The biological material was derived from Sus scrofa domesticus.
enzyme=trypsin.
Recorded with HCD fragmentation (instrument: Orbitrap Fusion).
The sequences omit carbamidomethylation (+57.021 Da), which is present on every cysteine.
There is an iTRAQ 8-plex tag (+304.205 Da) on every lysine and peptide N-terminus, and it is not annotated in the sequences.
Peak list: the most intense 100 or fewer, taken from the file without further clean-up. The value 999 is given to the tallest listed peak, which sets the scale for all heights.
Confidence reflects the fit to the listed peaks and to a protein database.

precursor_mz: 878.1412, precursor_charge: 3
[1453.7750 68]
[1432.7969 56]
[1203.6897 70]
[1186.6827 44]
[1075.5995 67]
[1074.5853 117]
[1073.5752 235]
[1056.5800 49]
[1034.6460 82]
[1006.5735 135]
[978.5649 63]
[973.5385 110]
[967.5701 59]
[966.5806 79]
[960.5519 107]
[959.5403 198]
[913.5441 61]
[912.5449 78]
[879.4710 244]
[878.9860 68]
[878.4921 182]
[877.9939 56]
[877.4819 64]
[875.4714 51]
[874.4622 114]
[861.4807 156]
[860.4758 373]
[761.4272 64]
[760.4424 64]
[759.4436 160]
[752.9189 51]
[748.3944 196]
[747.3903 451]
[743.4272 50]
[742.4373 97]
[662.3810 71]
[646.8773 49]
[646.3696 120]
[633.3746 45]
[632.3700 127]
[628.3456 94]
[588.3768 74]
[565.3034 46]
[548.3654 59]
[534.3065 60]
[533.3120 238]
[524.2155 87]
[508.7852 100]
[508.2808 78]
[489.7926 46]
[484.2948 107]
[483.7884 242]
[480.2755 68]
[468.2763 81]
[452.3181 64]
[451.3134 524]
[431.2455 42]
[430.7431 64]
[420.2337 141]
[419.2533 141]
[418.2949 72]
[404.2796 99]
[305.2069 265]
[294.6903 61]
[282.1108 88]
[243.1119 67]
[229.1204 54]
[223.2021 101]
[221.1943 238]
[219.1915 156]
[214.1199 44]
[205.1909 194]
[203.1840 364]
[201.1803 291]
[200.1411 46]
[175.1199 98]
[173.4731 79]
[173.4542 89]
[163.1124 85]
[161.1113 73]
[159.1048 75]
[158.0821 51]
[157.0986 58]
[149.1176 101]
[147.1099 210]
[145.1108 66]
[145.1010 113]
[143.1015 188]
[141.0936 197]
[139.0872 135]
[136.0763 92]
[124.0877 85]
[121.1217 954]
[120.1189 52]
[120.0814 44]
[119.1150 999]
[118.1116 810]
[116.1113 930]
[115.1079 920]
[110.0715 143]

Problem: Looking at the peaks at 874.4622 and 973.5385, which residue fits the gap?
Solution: A gap of 99.0763 fits valine (V), residue mass 99.0684.

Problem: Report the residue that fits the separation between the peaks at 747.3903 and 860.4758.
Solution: A residue mass of 113.0841, that of leucine or isoleucine (L/I), matches the observed gap of 113.0855.

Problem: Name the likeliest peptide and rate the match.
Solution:
1) NNVDLVNIGSTDIVDGNHK: very high

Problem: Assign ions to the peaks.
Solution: 119.1150 = tag reporter, 121.1217 = tag reporter, 116.1113 = tag reporter, 115.1079 = tag reporter, 118.1116 = tag reporter, 451.3134 = y(1), 747.3903 = b(4), 860.4758 = b(5), 1073.5752 = b(7), 959.5403 = b(6), 748.3944 = b(4) M+1, 759.4436 = y(4), 861.4807 = b(5) M+1, 110.0715 = imm. H, 419.2533 = b(1), 632.3700 = b(3), 1074.5853 = b(7) M+1, 874.4622 = y(5), 973.5385 = y(6), 960.5519 = b(6) M+1, 588.3768 = y(2), 760.4424 = y(4) M+1, 452.3181 = y(1) M+1, 294.6903 = y(2)^2, 120.1189 = tag reporter, 875.4714 = y(5) M+1, 1056.5800 = b(7)-NH3, 633.3746 = b(3) M+1, 1186.6827 = b(8)

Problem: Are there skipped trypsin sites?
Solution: None.

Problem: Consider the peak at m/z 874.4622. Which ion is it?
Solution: m/z 874.4622: y(5), the last 5 residues (DGNHK), charge 1+.

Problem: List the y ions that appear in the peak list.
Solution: y1, y2, y4, y5 and y6.

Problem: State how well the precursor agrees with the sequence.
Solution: The deviation from the calculated m/z of 878.1432 is -2.3 ppm.